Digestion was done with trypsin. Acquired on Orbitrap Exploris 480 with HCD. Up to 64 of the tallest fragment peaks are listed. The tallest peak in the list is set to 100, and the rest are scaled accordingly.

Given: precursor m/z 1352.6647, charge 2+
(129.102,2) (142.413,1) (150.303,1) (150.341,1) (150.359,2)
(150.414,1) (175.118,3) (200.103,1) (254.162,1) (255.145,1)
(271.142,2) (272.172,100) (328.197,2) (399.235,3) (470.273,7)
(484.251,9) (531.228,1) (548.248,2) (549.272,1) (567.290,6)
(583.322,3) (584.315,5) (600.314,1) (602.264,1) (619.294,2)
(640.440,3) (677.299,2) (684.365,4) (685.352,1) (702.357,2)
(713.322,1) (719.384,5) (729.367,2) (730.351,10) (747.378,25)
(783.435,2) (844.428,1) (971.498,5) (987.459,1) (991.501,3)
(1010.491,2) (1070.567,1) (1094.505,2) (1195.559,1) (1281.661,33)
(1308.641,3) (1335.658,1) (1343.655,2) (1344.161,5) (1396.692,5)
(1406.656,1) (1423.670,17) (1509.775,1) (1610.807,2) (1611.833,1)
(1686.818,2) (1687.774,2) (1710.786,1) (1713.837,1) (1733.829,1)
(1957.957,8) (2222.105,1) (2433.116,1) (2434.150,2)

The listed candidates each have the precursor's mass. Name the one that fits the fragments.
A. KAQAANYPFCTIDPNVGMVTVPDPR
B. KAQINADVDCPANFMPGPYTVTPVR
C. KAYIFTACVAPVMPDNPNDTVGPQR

Option A: KAQAANYPFCTIDPNVGMVTVPDPR. Matched b and y ions by option: 26 for A, 2 for B and 1 for C.

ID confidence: almost certain
Fragment annotation:
175.118 y1
200.103 AQ internal
254.162 y2-H2O
255.145 y2-NH3
271.142 AQA internal
272.172 y2
328.197 b3
399.235 b4
470.273 b5
484.251 y4
567.290 b6-NH3
583.322 y5
584.315 b6
677.299 PFCTID internal
684.365 y6
719.384 a7
729.367 b7-H2O
730.351 b7-NH3
747.378 b7
783.435 y7
844.428 b8
971.498 y9
991.501 b9
1070.567 y10
1094.505 b10
1195.559 b11
1281.661 y12
1308.641 b12
1343.655 parent-H2O++
1344.161 parent-NH3++
1396.692 y13
1406.656 b13-NH3
1423.670 b13
1509.775 y14
1610.807 y15
1713.837 y16
1733.829 b16
1957.957 y18